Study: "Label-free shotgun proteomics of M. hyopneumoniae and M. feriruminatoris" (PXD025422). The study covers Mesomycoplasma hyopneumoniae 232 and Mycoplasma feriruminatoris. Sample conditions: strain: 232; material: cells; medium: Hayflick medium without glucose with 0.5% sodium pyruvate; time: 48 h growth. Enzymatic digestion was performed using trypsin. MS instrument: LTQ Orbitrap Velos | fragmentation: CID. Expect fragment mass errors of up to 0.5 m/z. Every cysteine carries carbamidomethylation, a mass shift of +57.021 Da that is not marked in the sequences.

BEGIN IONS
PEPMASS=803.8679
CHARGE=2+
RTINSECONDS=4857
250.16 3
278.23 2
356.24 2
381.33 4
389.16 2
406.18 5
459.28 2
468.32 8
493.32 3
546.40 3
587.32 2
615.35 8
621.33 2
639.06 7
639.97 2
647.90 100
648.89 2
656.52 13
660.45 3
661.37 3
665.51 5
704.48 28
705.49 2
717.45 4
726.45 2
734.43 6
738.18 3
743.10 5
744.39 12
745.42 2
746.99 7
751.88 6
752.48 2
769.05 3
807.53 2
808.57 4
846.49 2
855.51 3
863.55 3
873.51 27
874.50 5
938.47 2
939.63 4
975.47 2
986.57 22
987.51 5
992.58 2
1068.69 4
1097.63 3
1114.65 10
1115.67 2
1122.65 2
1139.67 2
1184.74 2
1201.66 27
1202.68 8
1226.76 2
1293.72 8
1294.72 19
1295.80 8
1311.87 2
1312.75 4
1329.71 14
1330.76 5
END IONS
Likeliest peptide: NYQSQLEEFSSFK, 90%
Mods: none; Theoretical neutral mass: 1605.7311 Da; Error: -6.1 ppm; Intensity explained: 50%; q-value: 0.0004; Source protein: PDxFFG protein (mhp165, Q601N7); Neutral mass: 1605.721 Da
Fragment ions:
a(2) 250.16
b(2) 278.23
y(3) 381.33
b(3) 406.18
y(4) 468.32
b(4) 493.32
y(5) 615.35
b(5) 621.33
y(11)-H2O++ 656.52
y(11)++ 665.51
b(6)-NH3 717.45
y(6)-H2O 726.45
b(6) 734.43
y(6) 744.39
y(6) isotope 745.42
y(12)++ 746.99
b(7)-NH3 846.49
y(7)-H2O 855.51
b(7) 863.55
y(7) 873.51
y(7) isotope 874.50
b(8)-NH3 975.47
y(8) 986.57
y(8) isotope 987.51
b(8) 992.58
y(9)-NH3 1097.63
y(9) 1114.65
y(9) isotope 1115.67
b(9)-NH3 1122.65
b(9) 1139.67
y(10) 1201.66
y(10) isotope 1202.68
y(11)-NH3 1312.75
y(11) 1329.71
y(11) isotope 1330.76